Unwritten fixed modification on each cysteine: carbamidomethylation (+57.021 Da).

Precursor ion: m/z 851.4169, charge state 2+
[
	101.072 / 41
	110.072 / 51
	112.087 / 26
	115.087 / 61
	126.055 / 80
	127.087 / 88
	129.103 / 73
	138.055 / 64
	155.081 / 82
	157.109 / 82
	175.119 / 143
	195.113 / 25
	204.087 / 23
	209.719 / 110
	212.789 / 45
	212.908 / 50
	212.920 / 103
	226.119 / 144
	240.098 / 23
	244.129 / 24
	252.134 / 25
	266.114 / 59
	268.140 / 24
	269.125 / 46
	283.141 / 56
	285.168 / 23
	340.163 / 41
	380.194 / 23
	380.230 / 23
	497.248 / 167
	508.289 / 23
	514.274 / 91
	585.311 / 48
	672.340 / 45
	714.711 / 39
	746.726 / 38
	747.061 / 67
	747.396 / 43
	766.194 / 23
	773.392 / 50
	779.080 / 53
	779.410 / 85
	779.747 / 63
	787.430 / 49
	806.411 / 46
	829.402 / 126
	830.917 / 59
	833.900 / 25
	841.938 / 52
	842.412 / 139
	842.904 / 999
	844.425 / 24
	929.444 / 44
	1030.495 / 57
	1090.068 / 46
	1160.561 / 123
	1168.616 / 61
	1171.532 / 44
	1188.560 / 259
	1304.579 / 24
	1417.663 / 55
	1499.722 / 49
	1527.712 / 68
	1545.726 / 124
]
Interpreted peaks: 101.072 is immonium Q; 112.087 is immonium R-NH3; 127.087 is internal PG-CO; 155.081 is internal PG; 157.109 is y1-H2O; 175.119 is y1; 226.119 is internal APG; 268.140 is b2-NH3; 269.125 is internal PGN; 285.168 is b2; 340.163 is internal APGN; 497.248 is y5-NH3; 514.274 is y5; 585.311 is y6; 672.340 is y7; 773.392 is y8; 842.412 is parent-H2O 2+; 842.904 is parent-NH3 2+; 844.425 is y9; 929.444 is b8; 1030.495 is b9; 1160.561 is a11; 1171.532 is b11-NH3; 1188.560 is b11; 1304.579 is y13; 1417.663 is y14; 1499.722 is a15; 1527.712 is b15; 1545.726 is y15
Best match: RQLGCGWATSAPGNAR - 99%
PTMs: only the fixed ones
Molecular formula: C70H112N26O22S
Matched intensity: 63%
Bond coverage: 9 of 15
Species: Homo sapiens
Neutral mass: 1700.819 Da
Order taken from the database: G4-W7, P12-A15

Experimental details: Species of origin: Homo sapiens. Sample details: material: stimulated saliva; extract: LysC and trypsin digest; method: nano-LC C18 reversed phase, Q Exactive HF, top12 DDA HCD. Fragmentation technique: HCD.